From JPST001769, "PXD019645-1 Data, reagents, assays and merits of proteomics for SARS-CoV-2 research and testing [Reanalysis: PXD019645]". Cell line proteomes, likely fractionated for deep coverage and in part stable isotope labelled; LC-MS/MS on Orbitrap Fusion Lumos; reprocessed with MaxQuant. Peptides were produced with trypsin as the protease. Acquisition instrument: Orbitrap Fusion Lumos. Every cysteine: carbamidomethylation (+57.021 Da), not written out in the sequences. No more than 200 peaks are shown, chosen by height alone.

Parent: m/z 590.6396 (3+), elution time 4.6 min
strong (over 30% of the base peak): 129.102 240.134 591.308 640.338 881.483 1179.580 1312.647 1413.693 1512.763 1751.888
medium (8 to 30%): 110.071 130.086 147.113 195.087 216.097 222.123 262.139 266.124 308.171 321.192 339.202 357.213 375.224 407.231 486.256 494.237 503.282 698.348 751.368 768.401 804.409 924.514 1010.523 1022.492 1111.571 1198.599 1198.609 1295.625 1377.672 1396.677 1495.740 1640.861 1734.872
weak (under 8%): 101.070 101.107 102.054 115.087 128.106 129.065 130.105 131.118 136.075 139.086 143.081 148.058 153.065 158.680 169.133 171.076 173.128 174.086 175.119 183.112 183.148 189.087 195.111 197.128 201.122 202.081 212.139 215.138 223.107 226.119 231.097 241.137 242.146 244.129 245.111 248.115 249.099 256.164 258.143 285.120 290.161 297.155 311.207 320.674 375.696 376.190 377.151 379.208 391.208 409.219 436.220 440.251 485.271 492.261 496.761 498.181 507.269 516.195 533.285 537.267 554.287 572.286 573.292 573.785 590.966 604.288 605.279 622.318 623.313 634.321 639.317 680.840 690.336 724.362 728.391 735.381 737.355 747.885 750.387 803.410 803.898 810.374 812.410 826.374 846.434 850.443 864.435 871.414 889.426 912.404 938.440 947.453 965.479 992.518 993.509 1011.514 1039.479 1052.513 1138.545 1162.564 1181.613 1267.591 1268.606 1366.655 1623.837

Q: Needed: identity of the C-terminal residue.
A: Residue: lysine (K).

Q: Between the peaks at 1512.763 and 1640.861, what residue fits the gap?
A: The gap comes to 128.098. The residue that fits is lysine (K), residue mass 128.095.

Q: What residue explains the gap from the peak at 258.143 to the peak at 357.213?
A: They sit 99.070 apart, and that matches valine (V) (residue mass 99.068).

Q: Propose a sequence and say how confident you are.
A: EKVTNSTELQHQLDK
Estimated confidence: 0.99
Also possible: none

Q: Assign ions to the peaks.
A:
101.070: Q immonium
101.107: K immonium
102.054: a_1+
110.071: H immonium
129.102: y_1-H2O+
130.086: y_1-NH3+
130.105: y_1-H2O+ isotope
147.113: y_1+
171.076: internal-ST-H2O
173.128: internal-VT-CO
174.086: internal-NS-CO
183.112: internal-VT-H2O
189.087: internal-ST
201.122: internal-VT
202.081: internal-NS
216.097: internal-TN
231.097: internal-TE
240.134: b_2-H2O+
241.137: b_2-H2O+ isotope
244.129: y_2-H2O+
245.111: y_2-NH3+
258.143: b_2+
262.139: y_2+
266.124: internal-QH
320.674: y_5++
339.202: b_3-H2O+
357.213: b_3+
375.224: y_3+
375.696: y_6-H2O++
376.190: y_6-NH3++
379.208: internal-LQH
440.251: b_4-H2O+
485.271: y_4-H2O+
486.256: y_4-NH3+
494.237: internal-HQLD
496.761: y_8-H2O++
503.282: y_4+
507.269: internal-LQHQ
554.287: b_5-H2O+
623.313: y_5-NH3+
634.321: b_11++
640.338: y_5+
698.348: b_12++
747.885: y_13-H2O++
750.387: y_6-H2O+
751.368: y_6-NH3+
768.401: y_6+
803.898: b_14-NH3++
812.410: b_14++
871.414: b_8-H2O+
881.483: y_7+
889.426: b_8+
992.518: y_8-H2O+
993.509: y_8-NH3+
1010.523: y_8+
1111.571: y_9+
1198.609: y_10+
1295.625: y_11-NH3+
1312.647: y_11+
1377.672: b_12-H2O+
1396.677: y_12-NH3+
1413.693: y_12+
1495.740: y_13-NH3+
1512.763: y_13+
1623.837: y_14-NH3+
1640.861: y_14+

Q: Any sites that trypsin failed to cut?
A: The number of missed sites is 1: after K2.